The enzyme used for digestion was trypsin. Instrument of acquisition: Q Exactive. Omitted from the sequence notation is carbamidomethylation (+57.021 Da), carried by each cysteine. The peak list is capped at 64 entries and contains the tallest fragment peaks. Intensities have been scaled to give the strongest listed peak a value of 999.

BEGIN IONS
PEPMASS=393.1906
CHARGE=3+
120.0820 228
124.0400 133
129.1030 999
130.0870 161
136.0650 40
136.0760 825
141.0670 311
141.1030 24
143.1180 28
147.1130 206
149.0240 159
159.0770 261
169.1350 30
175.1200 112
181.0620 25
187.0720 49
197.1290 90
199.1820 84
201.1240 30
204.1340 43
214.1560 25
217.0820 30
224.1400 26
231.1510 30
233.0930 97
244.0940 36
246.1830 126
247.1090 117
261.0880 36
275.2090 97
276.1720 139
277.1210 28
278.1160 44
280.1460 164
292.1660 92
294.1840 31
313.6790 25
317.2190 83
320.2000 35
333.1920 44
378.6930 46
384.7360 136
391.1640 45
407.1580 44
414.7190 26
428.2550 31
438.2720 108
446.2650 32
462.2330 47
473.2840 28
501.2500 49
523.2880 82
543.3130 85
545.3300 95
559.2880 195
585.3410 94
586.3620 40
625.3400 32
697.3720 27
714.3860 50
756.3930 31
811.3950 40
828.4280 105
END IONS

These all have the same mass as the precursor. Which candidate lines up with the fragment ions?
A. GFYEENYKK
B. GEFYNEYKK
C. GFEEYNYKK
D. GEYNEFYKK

Answer: D
b and y ion matches: 3 for A, 4 for B, 3 for C and 8 for D.

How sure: near certain
Interpreted peaks: {"y_1": 147.11, "y_2": 275.21, "y_3": 438.27, "y_4": 585.34, "y_5": 714.39, "y_6": 828.43, "y_6²⁺": 414.72, "b_2": 187.07, "y_1-H2O": 129.10, "y_1-NH3": 130.09, "y_6-NH3": 811.40, "a_2": 159.08, "int. NEF": 391.16, "int. EYN": 407.16, "immonium F": 120.08, "immonium Y": 136.08}